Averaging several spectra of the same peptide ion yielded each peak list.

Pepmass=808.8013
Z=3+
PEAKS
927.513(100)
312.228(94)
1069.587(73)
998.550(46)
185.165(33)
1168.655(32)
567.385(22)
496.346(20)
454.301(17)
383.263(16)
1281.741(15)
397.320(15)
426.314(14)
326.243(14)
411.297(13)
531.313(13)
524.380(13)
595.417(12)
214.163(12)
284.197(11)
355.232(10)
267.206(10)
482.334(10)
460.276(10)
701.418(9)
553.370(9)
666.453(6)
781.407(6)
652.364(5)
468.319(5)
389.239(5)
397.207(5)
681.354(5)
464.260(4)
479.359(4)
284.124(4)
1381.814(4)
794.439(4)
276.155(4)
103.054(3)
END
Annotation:
mz,ion
276.16,y2
284.12,PEG internal
284.20,LVA internal
312.23,VLV internal
326.24,LVL internal
355.23,LVAA internal
383.26,VLVA internal
389.24,y3
397.21,PEGI internal
460.28,y4
464.26,y9++
531.31,y5
701.42,y7
927.51,y9
998.55,y10
1069.59,y11
1168.66,y12
1281.74,y13
Candidates:
#1 KAGC(+57.02)SSIKVLVLVAAPEGIAALEK, probable, 90%
Organism: Escherichia coli; Order taken from the database: K1-V11, P16-E17, G18-I19, E23-K24

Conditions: Sample organism: Escherichia coli. The fragmentation method was HCD.